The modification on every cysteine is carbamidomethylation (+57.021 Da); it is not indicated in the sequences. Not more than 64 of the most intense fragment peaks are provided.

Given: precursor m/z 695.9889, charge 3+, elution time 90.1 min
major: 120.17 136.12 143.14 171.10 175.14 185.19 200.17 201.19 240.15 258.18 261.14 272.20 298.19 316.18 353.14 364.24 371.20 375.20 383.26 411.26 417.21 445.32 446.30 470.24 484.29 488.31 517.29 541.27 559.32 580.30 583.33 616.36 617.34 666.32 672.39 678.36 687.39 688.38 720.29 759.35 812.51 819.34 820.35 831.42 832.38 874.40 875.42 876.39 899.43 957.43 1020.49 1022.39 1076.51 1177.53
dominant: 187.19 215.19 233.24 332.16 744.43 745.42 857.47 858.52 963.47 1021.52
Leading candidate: [Delta:H(2)C(2)]-YAALCDVFVM[Oxidation]DAFGTAHR - 90%
Mods: an acetaldehyde adduct on the N-terminus and oxidation on M10 | Calculated monoisotopic mass: 2084.9448 Da | Error: +0.0 ppm | Bonds covered: 13 of 17 | Observed mass: 2084.945 Da | Residues whose order the peaks leave open: Y1-A2, C5-D6, F8-V9, A16-H17
Explained peaks:
120.17: immonium F
136.12: immonium Y
175.14: y1
233.24: a2
261.14: b2
332.16: b3
383.26: y3
417.21: a4 or y11-H2O 3+
445.32: b4
484.29: y4
541.27: y5
688.38: y6
720.29: b6
759.35: y7
812.51: y14-H2O 2+
819.34: b7
820.35: b7 iso1
874.40: y8
1021.52: y9
1022.39: y9 iso1

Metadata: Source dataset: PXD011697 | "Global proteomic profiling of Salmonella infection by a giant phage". The sample is from Salmonella phage SPN3US. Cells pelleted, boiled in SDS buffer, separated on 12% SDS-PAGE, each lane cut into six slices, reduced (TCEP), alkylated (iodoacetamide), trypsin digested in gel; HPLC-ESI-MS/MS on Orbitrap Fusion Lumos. The sample: material: cells; medium: M9CA medium with glucose. The digestion used trypsin. The experiment used Orbitrap Fusion Lumos as its mass spectrometer. Fragment masses are of low resolution, good to about 0.5 m/z.